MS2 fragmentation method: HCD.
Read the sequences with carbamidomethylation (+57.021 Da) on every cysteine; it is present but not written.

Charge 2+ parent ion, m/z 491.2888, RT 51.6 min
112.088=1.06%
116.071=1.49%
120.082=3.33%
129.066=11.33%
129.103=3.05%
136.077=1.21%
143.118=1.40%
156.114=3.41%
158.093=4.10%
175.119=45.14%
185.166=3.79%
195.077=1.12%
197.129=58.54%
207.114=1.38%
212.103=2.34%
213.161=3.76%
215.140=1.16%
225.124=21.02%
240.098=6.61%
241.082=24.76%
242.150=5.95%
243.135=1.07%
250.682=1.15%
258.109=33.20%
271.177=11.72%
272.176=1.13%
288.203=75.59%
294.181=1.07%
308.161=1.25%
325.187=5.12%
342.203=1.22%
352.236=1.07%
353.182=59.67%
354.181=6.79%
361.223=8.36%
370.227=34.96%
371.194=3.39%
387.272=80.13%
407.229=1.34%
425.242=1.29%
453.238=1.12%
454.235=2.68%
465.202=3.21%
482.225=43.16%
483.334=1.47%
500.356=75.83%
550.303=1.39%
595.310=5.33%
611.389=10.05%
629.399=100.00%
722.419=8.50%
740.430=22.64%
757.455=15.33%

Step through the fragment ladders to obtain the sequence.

The 2+ precursor ion, m/z 491.2888, has neutral mass 980.563 Da.

y series, read from the C-terminus, starting from water plus a proton (19.018):
y1 175.119: +156.101 = R
y2 288.203: +113.084 = L/I
y3 387.272: +99.069 = V
y4 500.356: +113.084 = L/I
y5 629.399: +129.043 = E
y6 757.455: +128.056 = Q
End of the y ladder to MH+: 224.12 = a stretch of undetermined residues

The b-ion series, read from the N-terminus, with a start of 1.007 (one proton):
b 225.124: +224.117 = a stretch of undetermined residues
b 353.182: +128.058 = Q
b 482.225: +129.043 = E
b 595.310: +113.085 = L/I
Going from the last b ion to the whole peptide (MH+ minus water): 368.25 = a stretch of undetermined residues

Result: (224.117 Da)QELVLR, incomplete where a mass is shown. Read L as L or I.

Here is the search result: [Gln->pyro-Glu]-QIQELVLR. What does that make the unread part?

The gap of 224.117 is [Gln->pyro-Glu]-QI, calculated 224.116.
The whole peptide comes to 980.565 Da, against 980.563 measured.

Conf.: 0.99
Fragment assignments:
  112.09 immonium R-NH3
  158.09 y1-NH3
  175.12 y1
  185.17 internal-LV-CO
  197.13 a2
  207.11 b2-H2O
  213.16 internal-LV
  215.14 internal-EL-CO
  225.12 b2
  240.10 internal-QE-H2O
  242.15 internal-IQ
  243.14 internal-EL
  250.68 y4²⁺
  258.11 internal-QE
  271.18 y2-NH3
  288.20 y2
  325.19 a3
  342.20 internal-ELV
  353.18 b3
  370.23 y6-H2O²⁺
  371.19 internal-IQE
  387.27 y3
  465.20 b4-NH3
  482.23 b4
  483.33 y4-NH3
  500.36 y4
  595.31 b5
  611.39 y5-H2O
  629.40 y5
  740.43 y6-NH3
  757.46 y6